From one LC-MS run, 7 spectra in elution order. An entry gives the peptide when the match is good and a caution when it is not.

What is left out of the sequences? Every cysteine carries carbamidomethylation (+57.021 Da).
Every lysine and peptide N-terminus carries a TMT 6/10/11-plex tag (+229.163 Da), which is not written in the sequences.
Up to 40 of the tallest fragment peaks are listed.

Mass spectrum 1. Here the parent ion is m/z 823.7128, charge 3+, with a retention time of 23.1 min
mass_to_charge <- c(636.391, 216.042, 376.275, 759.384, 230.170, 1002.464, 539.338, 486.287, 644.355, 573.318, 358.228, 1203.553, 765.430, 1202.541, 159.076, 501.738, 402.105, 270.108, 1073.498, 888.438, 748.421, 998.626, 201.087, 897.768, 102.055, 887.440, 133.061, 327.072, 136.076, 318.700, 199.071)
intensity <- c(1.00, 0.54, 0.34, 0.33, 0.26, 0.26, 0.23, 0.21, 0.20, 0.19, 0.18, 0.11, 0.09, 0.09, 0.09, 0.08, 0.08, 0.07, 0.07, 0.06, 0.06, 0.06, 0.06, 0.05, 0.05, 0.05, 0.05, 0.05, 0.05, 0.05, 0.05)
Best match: QQSADQDAESAY(ph)TEPYK
Est. probability: 60%
Lower-ranked matches: QQSADQDAESAYT(ph)EPYK 20%; QQSADQDAES(ph)AYTEPYK 20%
Protein match: FYVE, RhoGEF and PH domain-containing protein 5 (FGD5, Q6ZNL6)
Residues: 833-849
Annotation for the first candidate: 102.055: imm(E) | 136.076: imm(Y) | 159.076: int(SA) | 201.087: int(AE) | 216.042: imm(Y(ph)) | 230.170: cleaved tag | 318.700: y3^2+ | 358.228: b1 | 376.275: y1 | 402.105: int(SAY(ph)) | 486.287: b2 | 539.338: y2 | 573.318: b3 | 636.391: y3 | 644.355: b4 | 759.384: b5 | 765.430: y4 | 887.440: b6 | 888.438: b6 isotope | 1002.464: b7 | 1073.498: b8 | 1202.541: b9 | 1203.553: b9 isotope

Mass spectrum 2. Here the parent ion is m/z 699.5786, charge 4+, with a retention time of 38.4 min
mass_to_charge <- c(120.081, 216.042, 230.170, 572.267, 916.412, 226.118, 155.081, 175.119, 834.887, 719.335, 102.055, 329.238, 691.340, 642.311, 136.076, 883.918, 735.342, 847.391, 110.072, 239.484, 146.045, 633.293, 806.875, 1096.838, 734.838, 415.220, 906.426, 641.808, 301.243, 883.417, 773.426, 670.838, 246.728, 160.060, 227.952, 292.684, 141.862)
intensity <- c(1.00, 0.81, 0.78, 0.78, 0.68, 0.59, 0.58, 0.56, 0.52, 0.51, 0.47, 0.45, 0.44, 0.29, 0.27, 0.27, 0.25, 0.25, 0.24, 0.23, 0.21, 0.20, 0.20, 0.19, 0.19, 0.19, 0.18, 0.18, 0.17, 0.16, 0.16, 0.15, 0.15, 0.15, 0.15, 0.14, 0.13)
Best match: VY(ph)FQSPPGAAGEGPGGADDEGPVRR
Est. probability: 90%
Precursor error: -2.2 ppm
Protein match: Protein phosphatase 1 regulatory subunit 14B (PPP1R14B, Q96C90)
Residues: 28-52
Annotation: 102.055: imm(E) | 120.081: imm(F) | 136.076: imm(Y) | 155.081: int(PG) | 175.119: y1 | 216.042: imm(Y(ph)) | 226.118: int(PGA) | 230.170: cleaved tag | 292.684: y5^2+ | 301.243: a1 | 329.238: b1 | 572.267: b2 | 633.293: y13-NH3^2+ | 641.808: y13^2+ | 691.340: a3 | 719.335: b3 | 734.838: y15^2+ | 735.342: y15^2+ isotope | 847.391: b4 | 916.412: b5-H2O

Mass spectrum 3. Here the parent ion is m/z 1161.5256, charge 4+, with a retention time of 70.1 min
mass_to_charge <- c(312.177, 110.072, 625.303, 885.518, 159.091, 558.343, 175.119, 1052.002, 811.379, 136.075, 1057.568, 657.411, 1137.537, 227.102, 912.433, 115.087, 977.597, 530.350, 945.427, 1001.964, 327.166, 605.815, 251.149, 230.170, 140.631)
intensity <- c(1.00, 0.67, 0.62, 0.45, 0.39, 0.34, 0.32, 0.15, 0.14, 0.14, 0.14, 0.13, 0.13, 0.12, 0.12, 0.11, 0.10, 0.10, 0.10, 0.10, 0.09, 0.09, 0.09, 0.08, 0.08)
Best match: GTGLVLDGDTSYTY(ph)HLVCMGPEASGWGQDEPQTWPTDHR
Est. probability: 35%
Lower-ranked matches: GTGLVLDGDTSY(ph)TYHLVCMGPEASGWGQDEPQTWPTDHR 35%; GTGLVLDGDTS(ph)YTYHLVCMGPEASGWGQDEPQTWPTDHR 10%; GTGLVLDGDTSYT(ph)YHLVCMGPEASGWGQDEPQTWPTDHR 5%
Annotation for the first candidate: 110.072: imm(H) | 136.075: imm(Y) | 159.091: imm(W) | 175.119: y1 | 227.102: int(PE) | 230.170: cleaved tag | 251.149: int(HL) | 312.177: y2 | 327.166: int(PQT) | 530.350: a4 | 558.343: b4 | 625.303: y5 | 657.411: b5 | 811.379: y6 | 885.518: b7 | 912.433: y7 | 945.427: b15^2+ | 1001.964: b16^2+ | 1057.568: b9 | 1137.537: y9

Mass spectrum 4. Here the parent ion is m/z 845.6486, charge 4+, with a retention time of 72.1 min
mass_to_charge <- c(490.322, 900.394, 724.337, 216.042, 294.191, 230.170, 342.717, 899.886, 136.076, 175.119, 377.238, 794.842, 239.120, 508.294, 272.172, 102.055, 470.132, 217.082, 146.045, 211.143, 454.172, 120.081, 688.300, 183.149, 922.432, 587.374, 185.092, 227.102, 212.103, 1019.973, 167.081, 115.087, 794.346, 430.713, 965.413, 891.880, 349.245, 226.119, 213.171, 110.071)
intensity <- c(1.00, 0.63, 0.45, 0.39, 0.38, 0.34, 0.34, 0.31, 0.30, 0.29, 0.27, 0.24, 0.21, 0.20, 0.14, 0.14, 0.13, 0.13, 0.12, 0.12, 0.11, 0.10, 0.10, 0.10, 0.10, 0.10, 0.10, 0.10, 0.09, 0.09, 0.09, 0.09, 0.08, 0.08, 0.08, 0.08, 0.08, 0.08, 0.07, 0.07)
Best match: FLPPPLY(ph)SEIDPNPDQSADDRPSCPSR
Est. probability: 85%
Lower-ranked matches: FLPPPLYS(ph)EIDPNPDQSADDRPSCPSR 5%
Precursor error: +6.6 ppm
Protein match: Arrestin domain-containing protein 3 (ARRDC3, Q96B67)
Residues: 388-414
Annotation for the first candidate: 102.055: imm(E) | 120.081: imm(F) | 136.076: imm(Y) | 175.119: y1 | 216.042: imm(Y(ph)) | 230.170: cleaved tag | 349.245: a1 | 377.238: b1 | 454.172: int(PLY(ph)) | 490.322: b2 | 587.374: b3 | 688.300: y12^2+ | 794.346: y14^2+ | 899.886: y16^2+ | 900.394: y16^2+ isotope

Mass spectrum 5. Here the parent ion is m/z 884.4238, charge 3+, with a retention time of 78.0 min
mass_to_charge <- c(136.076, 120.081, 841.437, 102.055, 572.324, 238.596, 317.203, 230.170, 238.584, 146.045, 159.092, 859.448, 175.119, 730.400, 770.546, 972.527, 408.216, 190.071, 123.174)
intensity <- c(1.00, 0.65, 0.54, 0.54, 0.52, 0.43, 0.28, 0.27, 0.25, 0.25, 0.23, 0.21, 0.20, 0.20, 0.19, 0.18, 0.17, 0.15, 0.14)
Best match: SPGTWTIYFEGADY(ph)ESHLLR
Est. probability: 55%
Lower-ranked matches: SPGTWTIYFEGADYES(ph)HLLR 20%; SPGTWTIY(ph)FEGADYESHLLR 10%
Protein match: Afadin (AFDN, P55196)
Residues: 973-992
Annotation for the first candidate: 102.055: imm(E) | 120.081: imm(F) | 136.076: imm(Y) | 159.092: imm(W) | 175.119: y1 | 230.170: cleaved tag | 317.203: b1 | 572.324: b4 | 841.437: b6-H2O | 859.448: b6 | 972.527: b7

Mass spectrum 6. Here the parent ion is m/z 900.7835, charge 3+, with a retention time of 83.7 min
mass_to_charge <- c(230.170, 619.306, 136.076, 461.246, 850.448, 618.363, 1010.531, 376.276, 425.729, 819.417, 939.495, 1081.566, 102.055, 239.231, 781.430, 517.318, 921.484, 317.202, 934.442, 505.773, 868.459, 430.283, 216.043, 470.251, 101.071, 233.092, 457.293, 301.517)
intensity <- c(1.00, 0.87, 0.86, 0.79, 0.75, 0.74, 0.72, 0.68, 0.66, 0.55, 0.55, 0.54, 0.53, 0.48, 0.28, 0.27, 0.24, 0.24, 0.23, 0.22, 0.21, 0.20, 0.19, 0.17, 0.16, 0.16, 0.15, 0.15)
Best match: SLSTYSAAALQSDLEDSLY(ph)K
Est. probability: 99%
Precursor error: -2.3 ppm
Protein match: SRC kinase signaling inhibitor 1 (SRCIN1, Q9C0H9)
Residues: 434-453
Annotation: 101.071: imm(Q) | 102.055: imm(E) | 136.076: imm(Y) | 216.043: imm(Y(ph)) | 230.170: cleaved tag | 317.202: b1 | 376.276: y1 | 430.283: b2 | 517.318: b3 | 618.363: b4 | 619.306: y2 | 781.430: b5 | 819.417: y4 | 850.448: b6-H2O | 868.459: b6 | 921.484: b7-H2O | 934.442: y5 | 939.495: b7 | 1010.531: b8 | 1081.566: b9

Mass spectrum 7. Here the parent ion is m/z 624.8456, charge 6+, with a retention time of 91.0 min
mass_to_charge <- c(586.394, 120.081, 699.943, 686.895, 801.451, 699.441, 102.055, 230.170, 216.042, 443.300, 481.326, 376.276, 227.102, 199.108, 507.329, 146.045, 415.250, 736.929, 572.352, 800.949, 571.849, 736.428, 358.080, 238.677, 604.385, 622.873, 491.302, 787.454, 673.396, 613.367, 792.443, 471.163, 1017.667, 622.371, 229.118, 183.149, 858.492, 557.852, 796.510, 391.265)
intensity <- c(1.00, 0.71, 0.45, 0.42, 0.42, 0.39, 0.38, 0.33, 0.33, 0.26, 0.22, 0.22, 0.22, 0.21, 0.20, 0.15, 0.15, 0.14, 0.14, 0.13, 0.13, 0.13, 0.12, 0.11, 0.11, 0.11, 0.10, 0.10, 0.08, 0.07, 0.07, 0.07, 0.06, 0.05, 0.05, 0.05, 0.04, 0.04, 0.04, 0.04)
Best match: NALKQETEVELY(ph)NEFPEPIKLDK
Est. probability: 99%
Precursor error: +1.4 ppm
Protein match: Ras-related protein Rab-7a (RAB7A, P51149)
Residues: 172-194
Annotation: 102.055: imm(E) | 120.081: imm(F) | 199.108: int(PE-CO) | 216.042: imm(Y(ph)) | 227.102: int(PE) | 229.118: int(EV) | 230.170: cleaved tag | 358.080: int(Y(ph)N) | 376.276: y1 | 391.265: y6^3+ | 415.250: b2 | 443.300: b4^2+ | 471.163: int(LY(ph)N) | 481.326: y4^2+ | 491.302: y2 | 507.329: b5^2+ | 571.849: b6^2+ | 572.352: b6^2+ isotope | 586.394: y6^2+ | 604.385: y3 | 613.367: b7-H2O^2+ | 622.371: b7^2+ | 686.895: b8^2+ | 699.441: y8^2+ | 699.943: y8^2+ isotope | 736.428: b9^2+ | 736.929: b9^2+ isotope | 792.443: b10-NH3^2+ | 796.510: int(PIKLD) | 800.949: b10^2+

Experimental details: The sample analysed here came from Homo sapiens. The study examines tyrosine kinase signaling networks downstream of HER2 inhibition in HER2-positive breast cancer cells, using a HER2-targeting DARPin, to look for a common adaptive response program. Phosphotyrosine peptides were enriched and quantified label-free by LC-MS. The sample: material: epithelial cells; health: HER2-positive breast cancer; extract: phosphotyrosine immunoprecipitation and IMAC phosphopeptide enrichment. Proteolysis was carried out with trypsin. Spectra from Q Exactive, fragmentation method HCD.